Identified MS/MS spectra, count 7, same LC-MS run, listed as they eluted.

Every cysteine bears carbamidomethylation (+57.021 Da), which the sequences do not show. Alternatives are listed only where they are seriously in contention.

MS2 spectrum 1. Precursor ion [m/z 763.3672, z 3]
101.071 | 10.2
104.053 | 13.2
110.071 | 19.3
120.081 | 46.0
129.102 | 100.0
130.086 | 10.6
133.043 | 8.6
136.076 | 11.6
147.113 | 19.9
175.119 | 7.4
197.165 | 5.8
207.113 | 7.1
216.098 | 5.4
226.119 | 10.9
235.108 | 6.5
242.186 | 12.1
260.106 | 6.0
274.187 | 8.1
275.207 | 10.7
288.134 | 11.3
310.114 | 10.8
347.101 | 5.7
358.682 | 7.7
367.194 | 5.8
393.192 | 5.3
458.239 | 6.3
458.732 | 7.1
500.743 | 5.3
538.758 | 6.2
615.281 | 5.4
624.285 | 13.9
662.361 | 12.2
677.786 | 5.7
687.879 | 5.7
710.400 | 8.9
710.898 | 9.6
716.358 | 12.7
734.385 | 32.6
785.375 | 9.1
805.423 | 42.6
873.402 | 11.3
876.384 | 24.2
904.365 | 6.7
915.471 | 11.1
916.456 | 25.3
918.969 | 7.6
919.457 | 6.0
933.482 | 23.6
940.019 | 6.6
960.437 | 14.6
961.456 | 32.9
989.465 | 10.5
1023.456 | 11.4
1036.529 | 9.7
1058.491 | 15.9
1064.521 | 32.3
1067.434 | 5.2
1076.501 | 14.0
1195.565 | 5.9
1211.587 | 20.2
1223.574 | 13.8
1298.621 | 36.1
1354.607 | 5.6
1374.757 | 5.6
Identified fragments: 129.102 = y1-H2O+ | 120.081 = imm(F) | 805.423 = y7+ | 1298.621 = y11+ | 734.385 = y6+ | 1064.521 = y9+ | 916.456 = y8-NH3+ | 876.384 = b8+ | 933.482 = y8+ | 1211.587 = y10+ | 147.113 = y1+ | 1058.491 = b10-H2O+ | 1076.501 = b10+ | 1223.574 = b11+ | 104.053 = imm(M) | 716.358 = b7+ | 242.186 = b2+ | 1023.456 = y18++ | 915.471 = y8-H2O+ | 275.207 = y2+ | 130.086 = y1-NH3+ | 989.465 = b9+ | 101.071 = imm(Q) | 133.043 = imm(C(cam)) | 358.682 = b7++ | 207.113 = SF-CO internal | 458.732 = y8-NH3++ | 235.108 = SF internal | 458.239 = y8-H2O++ | 538.758 = b10++ | 260.106 = MQ internal | 347.101 = GCE internal | 1354.607 = b12+
Best hit: KISSANDCISFMQAGCELKK selected as M+1 (high, 99%)
Elemental formula: C95H159N27O32S3

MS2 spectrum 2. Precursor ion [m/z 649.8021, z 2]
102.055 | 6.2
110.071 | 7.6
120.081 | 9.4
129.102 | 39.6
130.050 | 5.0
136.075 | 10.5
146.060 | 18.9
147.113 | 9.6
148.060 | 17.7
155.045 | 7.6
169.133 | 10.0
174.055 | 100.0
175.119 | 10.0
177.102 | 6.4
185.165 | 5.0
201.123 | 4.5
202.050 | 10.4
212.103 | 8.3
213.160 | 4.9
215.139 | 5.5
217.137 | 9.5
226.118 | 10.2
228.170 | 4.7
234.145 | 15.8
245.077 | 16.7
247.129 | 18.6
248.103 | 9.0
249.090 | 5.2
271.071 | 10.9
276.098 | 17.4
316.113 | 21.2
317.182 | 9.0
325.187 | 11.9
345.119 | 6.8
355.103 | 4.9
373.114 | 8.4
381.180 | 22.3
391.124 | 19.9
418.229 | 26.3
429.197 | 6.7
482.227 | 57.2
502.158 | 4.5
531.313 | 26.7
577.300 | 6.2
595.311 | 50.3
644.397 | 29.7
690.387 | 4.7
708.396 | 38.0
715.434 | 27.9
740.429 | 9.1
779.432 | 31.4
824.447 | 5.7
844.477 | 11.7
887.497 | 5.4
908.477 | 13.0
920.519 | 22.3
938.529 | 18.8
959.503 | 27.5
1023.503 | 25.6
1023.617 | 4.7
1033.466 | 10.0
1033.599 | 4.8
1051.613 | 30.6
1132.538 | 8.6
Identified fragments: 482.227 = y4+ | 595.311 = y5+ | 129.102 = y1-H2O+ | 708.396 = y6+ | 779.432 = y7+ | 644.397 = y6-CH4SO+ | 715.434 = y7-CH4SO+ | 959.503 = y9-CH4SO+ | 531.313 = y5-CH4SO+ | 418.229 = y4-CH4SO+ | 1023.503 = y9+ | 381.180 = y3+ | 316.113 = DEA internal | 391.124 = b3+ | 276.098 = b2+ | 234.145 = y2+ | 908.477 = y8+ | 844.477 = y8-CH4SO+ | 147.113 = y1+ | 248.103 = a2+ | 317.182 = y3-CH4SO+ | 373.114 = b3-H2O+ | 429.197 = DEAL internal | 577.300 = y5-H2O+ | 102.055 = imm(E) | 690.387 = y6-H2O+ | 502.158 = b4-H2O+
Best hit: GW[+31.9898]DEALLTM[+15.9949]SK (fairly high, 90%)
Elemental formula: C55H87N13O21S

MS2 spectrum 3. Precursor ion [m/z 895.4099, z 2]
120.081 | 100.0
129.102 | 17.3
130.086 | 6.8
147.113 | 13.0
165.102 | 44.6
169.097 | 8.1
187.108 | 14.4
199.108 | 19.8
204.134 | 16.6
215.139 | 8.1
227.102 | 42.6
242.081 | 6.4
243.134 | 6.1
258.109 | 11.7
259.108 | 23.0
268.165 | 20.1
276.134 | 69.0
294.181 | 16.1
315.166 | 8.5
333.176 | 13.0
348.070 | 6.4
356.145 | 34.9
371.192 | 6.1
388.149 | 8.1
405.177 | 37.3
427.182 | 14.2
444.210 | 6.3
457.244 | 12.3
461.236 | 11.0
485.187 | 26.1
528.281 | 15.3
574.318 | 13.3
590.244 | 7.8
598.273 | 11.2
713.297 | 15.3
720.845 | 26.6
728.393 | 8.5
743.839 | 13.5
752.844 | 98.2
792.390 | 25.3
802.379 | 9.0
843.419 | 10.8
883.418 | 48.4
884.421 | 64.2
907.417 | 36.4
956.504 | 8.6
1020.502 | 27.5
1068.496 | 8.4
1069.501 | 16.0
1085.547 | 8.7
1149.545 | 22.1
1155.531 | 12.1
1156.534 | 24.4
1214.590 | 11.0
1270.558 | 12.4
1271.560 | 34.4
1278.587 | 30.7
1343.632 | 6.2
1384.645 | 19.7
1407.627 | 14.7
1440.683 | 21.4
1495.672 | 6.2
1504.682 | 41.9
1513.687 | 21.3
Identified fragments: 120.081 = imm(F) | 276.134 = b2+ | 884.421 = y7+ isotope | 883.418 = y7+ | 405.177 = b3+ | 356.145 = PEE internal | 1271.560 = y11+ isotope | 1156.534 = y10+ isotope | 259.108 = b2-NH3+ | 129.102 = y1-H2O+ | 294.181 = y2+ | 1069.501 = y9+ isotope | 528.281 = y4+ | 427.182 = PEEA internal | 147.113 = y1+ | 1270.558 = y11+ | 457.244 = y3+ | 1155.531 = y10+ | 1068.496 = y9+ | 388.149 = b3-NH3+ | 590.244 = PEEAY internal | 130.086 = y1-NH3+ | 371.192 = QEL internal
Best hit: FQELDSGQPEEAYFK selected as M+2 (high, 99%)
Elemental formula: C81H114N18O28

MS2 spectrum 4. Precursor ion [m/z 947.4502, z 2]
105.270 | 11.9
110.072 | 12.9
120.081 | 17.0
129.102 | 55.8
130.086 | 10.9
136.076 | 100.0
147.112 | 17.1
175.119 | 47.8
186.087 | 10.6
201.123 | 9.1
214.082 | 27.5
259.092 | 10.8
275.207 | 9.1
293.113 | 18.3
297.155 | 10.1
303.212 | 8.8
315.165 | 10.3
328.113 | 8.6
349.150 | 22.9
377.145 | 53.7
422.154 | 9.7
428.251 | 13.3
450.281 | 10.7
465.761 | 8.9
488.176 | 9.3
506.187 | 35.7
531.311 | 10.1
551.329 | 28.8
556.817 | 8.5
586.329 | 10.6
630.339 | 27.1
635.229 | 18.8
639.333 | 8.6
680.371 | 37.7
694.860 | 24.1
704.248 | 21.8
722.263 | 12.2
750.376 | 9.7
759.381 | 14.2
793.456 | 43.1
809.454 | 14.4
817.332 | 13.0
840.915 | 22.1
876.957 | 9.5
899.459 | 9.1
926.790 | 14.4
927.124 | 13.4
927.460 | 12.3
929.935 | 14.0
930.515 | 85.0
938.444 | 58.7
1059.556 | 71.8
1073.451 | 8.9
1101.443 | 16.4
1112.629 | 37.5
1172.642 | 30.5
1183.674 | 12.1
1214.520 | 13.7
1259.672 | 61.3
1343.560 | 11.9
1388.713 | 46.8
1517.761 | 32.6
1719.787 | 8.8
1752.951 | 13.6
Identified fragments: 136.076 = imm(Y) | 930.515 = y7+ | 1059.556 = y8+ | 1259.672 = y10+ | 938.444 = prec-H2O++ | 377.145 = b3+ | 175.119 = y1+ | 1388.713 = y11+ | 793.456 = y6+ | 680.371 = y5+ | 506.187 = b4+ | 1517.761 = y12+ | 1172.642 = y9+ | 551.329 = y4+ | 214.082 = b2+ | 630.339 = y10++ | 694.860 = y11++ | 349.150 = a3+ | 840.915 = y13++ | 704.248 = b6-H2O+ | 635.229 = b5+ | 293.113 = YE internal | 120.081 = imm(F) | 1101.443 = b9+ | 759.381 = y12++ | 1214.520 = b10+ | 817.332 = b7-H2O+ | 110.072 = imm(H) | 722.263 = b6+ | 259.092 = EE internal | 450.281 = y3+ | 186.087 = a2+ | 422.154 = YEE internal | 750.376 = y12-H2O++ | 488.176 = b4-H2O+ | 201.123 = SL internal | 1073.451 = a9+ | 465.761 = y7++ | 1719.787 = b14+ | 303.212 = y2+
Best hit: [+27.9949]-NAYEESLEHLETFKR (fairly high, 90%)
Elemental formula: C83H124N22O29

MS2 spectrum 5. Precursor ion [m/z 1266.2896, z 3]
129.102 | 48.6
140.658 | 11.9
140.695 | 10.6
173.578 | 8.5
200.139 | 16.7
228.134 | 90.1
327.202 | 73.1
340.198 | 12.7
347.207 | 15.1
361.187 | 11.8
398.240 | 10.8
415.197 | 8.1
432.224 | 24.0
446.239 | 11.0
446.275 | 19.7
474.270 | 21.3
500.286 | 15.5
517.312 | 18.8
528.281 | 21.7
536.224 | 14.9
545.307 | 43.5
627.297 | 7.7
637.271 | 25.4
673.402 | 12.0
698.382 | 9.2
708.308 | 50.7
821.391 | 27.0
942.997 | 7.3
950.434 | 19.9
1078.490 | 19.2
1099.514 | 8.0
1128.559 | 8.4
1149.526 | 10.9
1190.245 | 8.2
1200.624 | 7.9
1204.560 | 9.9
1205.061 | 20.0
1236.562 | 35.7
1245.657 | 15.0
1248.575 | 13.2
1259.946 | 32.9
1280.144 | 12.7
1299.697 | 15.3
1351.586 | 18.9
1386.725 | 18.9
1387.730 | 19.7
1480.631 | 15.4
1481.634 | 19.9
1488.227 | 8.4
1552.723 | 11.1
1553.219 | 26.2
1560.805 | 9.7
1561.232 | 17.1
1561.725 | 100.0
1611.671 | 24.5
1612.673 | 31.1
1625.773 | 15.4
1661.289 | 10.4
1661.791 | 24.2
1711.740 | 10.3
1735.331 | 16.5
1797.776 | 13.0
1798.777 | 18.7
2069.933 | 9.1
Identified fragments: 1561.725 = y29++ | 228.134 = b2+ | 327.202 = b3+ | 708.308 = y6+ | 545.307 = b5+ | 1236.562 = y11+ | 1259.946 = prec-NH3+++ | 1612.673 = y14+ isotope | 821.391 = y7+ | 1553.219 = y29-H2O++ isotope | 637.271 = y5+ | 1611.671 = y14+ | 1661.791 = y31++ isotope | 432.224 = NVFA internal | 528.281 = b5-NH3+ | 474.270 = b4+ | 1205.061 = y22++ | 1481.634 = y13+ isotope | 950.434 = y8+ | 446.275 = a4+ | 1387.730 = b13+ isotope | 1078.490 = y9+ | 1351.586 = y12+ | 1386.725 = b13+ | 517.312 = a5+ | 1798.777 = y16+ isotope | 200.139 = a2+ | 1625.773 = y30++ | 1480.631 = y13+ | 1299.697 = b12+ | 347.207 = FAK internal | 536.224 = y4+ | 1248.575 = y23++ | 1797.776 = y16+ | 1280.144 = b24++ | 673.402 = b6+ | 361.187 = NVF internal | 1552.723 = y29-H2O++ | 1149.526 = y10+ | 1661.289 = y31++ | 1200.624 = b11+ | 627.297 = PEATEV internal
Best hit: LNVFAKPEATEVSPN[+0.9840]KGTLSVMEDSAQEIATCNSR selected as M+2 (fairly high, 85%)
Elemental formula: C159H260N44O59S2

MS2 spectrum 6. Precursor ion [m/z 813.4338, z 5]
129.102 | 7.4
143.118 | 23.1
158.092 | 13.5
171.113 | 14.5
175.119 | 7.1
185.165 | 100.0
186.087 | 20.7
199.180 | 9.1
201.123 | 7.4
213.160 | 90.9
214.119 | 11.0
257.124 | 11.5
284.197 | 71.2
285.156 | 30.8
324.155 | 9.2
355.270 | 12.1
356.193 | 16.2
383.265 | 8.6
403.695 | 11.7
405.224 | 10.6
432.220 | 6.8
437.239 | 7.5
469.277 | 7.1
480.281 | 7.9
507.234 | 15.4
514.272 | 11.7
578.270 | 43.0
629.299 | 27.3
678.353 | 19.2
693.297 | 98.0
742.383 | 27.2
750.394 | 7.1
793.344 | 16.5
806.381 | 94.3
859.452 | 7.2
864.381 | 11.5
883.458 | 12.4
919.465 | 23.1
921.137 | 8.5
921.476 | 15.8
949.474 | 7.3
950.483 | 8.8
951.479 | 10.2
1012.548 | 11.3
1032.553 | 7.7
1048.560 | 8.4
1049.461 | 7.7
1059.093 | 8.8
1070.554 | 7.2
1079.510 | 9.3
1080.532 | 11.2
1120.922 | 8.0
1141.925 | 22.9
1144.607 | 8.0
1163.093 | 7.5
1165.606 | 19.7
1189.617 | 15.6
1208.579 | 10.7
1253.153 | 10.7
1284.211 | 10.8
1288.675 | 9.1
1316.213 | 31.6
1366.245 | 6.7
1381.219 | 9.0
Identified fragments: 185.165 = a2+ | 693.297 = y6+ | 806.381 = y7+ | 213.160 = b2+ | 284.197 = b3+ | 578.270 = y5+ | 1316.213 = y23++ | 285.156 = AVN internal | 629.299 = y6-CH4SO+ | 742.383 = y7-CH4SO+ | 919.465 = y8+ | 143.118 = AV-CO internal | 1141.925 = y31+++ | 186.087 = NA internal | 1165.606 = y32+++ | 678.353 = y12++ | 356.193 = AVNA internal | 507.234 = y4+ | 171.113 = AV internal | 158.092 = y1-NH3+ | 355.270 = a4+ | 403.695 = y7++ | 514.272 = y5-CH4SO+ | 257.124 = NAA internal | 1012.548 = y27+++ | 214.119 = VN internal | 1284.211 = y23-CH4SO++ | 405.224 = PAHV internal | 324.155 = PEP internal | 383.265 = b4+ | 1048.560 = y18++ | 480.281 = b5-NH3+ | 1032.553 = y9+ | 437.239 = LEPP internal | 175.119 = y1+
Best hit: VLAVNAAGESDPAHVPEPVLVKDRLEPPELILDANM[+15.9949]AR selected as M+1 (fairly high, 90%)
Elemental formula: C178H293N49O57S

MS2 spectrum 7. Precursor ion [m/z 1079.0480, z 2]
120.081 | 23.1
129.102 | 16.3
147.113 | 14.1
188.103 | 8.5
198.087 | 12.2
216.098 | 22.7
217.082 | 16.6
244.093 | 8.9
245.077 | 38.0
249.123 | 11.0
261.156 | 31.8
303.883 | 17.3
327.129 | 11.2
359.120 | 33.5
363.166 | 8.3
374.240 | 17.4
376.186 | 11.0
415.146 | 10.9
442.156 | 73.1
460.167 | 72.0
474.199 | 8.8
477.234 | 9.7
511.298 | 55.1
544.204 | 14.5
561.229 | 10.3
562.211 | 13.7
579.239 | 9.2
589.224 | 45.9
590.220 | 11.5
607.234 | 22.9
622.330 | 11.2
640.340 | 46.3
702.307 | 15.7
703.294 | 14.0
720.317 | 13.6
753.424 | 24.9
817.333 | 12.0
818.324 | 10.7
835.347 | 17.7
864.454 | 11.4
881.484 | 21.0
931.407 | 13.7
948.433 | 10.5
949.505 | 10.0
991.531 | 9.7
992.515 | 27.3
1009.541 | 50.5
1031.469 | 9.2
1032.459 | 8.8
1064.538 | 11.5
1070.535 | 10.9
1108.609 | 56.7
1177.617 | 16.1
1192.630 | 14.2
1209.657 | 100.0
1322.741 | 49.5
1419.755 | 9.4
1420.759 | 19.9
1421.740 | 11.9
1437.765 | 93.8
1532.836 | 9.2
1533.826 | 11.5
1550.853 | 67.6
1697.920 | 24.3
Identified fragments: 1209.657 = y10+ | 1437.765 = y12+ | 442.156 = b4-H2O+ | 460.167 = b4+ | 1550.853 = y13+ | 1108.609 = y9+ | 511.298 = y4+ | 1009.541 = y8+ | 1322.741 = y11+ | 640.340 = y5+ | 589.224 = b5-H2O+ | 245.077 = b2+ | 359.120 = b3+ | 261.156 = y2+ | 992.515 = y8-NH3+ | 753.424 = y6+ | 1697.920 = y14+ | 120.081 = imm(F) | 607.234 = b5+ | 216.098 = NT internal | 881.484 = y7+ | 835.347 = b7+ | 374.240 = y3+ | 217.082 = a2+ | 129.102 = y1-H2O+ | 702.307 = b6-H2O+ | 1192.630 = y10-NH3+ | 147.113 = y1+ | 703.294 = b6-NH3+ | 931.407 = b8-NH3+ | 720.317 = b6+ | 198.087 = NT-H2O internal | 817.333 = b7-H2O+ | 1533.826 = y13-NH3+ | 864.454 = y7-NH3+ | 622.330 = y5-H2O+ | 376.186 = FLD internal | 249.123 = TF internal | 1070.535 = prec-NH3++ | 818.324 = b7-NH3+ | 948.433 = b8+ | 991.531 = y8-H2O+ | 477.234 = TFLD internal | 1419.755 = y12-H2O+ | 1031.469 = b9-H2O+ | 1532.836 = y13-H2O+ | 579.239 = a5+ | 244.093 = EN internal | 1032.459 = b9-NH3+ | 188.103 = NT-CO internal | 363.166 = NTF internal
Best hit: N[+0.9840]ENTFLDLTVQQIEHLNK (high, 98%)
Elemental formula: C94H149N25O33

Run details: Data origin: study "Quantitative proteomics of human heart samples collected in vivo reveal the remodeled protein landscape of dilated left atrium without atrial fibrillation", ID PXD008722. The sample under study is from Homo sapiens. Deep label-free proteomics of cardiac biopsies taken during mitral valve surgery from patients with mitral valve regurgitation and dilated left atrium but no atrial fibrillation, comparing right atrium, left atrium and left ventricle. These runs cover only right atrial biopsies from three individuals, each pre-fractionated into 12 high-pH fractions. Conditions of this sample: material: right atrium biopsy; clinical group: mitral valve regurgitation; fraction: 9. Cleavage enzyme: trypsin. MS2 spectra: HCD, acquired on Q Exactive.